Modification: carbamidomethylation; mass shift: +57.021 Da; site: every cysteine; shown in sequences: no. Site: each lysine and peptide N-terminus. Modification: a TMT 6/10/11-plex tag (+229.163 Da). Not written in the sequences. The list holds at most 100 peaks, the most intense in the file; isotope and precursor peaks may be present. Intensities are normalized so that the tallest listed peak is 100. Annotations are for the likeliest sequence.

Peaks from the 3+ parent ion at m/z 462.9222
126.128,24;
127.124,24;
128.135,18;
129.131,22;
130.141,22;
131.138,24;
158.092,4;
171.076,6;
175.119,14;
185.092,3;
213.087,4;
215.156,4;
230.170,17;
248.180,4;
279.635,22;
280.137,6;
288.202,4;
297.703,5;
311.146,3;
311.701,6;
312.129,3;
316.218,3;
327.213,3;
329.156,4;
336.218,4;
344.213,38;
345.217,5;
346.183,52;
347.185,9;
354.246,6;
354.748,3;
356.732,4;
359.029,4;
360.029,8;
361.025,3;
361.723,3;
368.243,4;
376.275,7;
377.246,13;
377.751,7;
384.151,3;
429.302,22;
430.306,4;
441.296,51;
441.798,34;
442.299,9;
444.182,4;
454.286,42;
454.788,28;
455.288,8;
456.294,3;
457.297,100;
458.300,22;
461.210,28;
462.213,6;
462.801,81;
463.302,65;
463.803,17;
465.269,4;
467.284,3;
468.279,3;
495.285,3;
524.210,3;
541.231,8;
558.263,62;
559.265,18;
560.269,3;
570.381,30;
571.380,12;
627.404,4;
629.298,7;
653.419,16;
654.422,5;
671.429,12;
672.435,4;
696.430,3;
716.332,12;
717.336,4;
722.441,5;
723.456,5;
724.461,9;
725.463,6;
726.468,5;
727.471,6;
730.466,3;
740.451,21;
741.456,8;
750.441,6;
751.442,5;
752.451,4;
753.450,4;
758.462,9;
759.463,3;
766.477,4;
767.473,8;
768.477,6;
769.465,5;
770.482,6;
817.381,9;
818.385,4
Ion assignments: y1 175.119, y3 346.183, y4 461.210, y5 558.263, y5²⁺ 279.635, y6 629.298, y7 716.332, y8 817.381, b1 344.213, b2 457.297, b3 570.381, b4 671.429, b5 758.462, y1-NH3 158.092, y3-NH3 329.156, y4-NH3 444.182, y5-NH3 541.231, b4-H2O 653.419, b5-H2O 740.451, a1 316.218, a2 429.302, a5 730.466, internal PD-CO 185.092, internal PD 213.087, internal PDGN 384.151, cleaved tag 230.170, tag reporter 126.128, tag reporter 127.124, tag reporter 128.135, tag reporter 129.131, tag reporter 130.141, tag reporter 131.138, y5²⁺ M+1 280.137, b1 M+1 345.217, y3 M+1 347.185, a2 M+1 430.306, b2 M+1 458.300, y4 M+1 462.213, y5 M+1 559.265, y5 M+2 560.269, b3 M+1 571.380, b4-H2O M+1 654.422, b4 M+1 672.435, y7 M+1 717.336, b5-H2O M+1 741.456, b5 M+1 759.463, y8 M+1 818.385
Likeliest peptide: NILTSAPDGNR, 0.99
PTMs: only the fixed ones; Molecular formula: C55[13C]4H100N17[15N]O20; Calculated monoisotopic mass: 1385.7466 Da; Share of listed intensity explained: 58%; Measured neutral mass: 1385.745 Da

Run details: The sample under study is from Arabidopsis thaliana. Experimental condition: material: seedling. The protein sample was treated with trypsin for digestion. Instrument and fragmentation method: Q Exactive, HCD.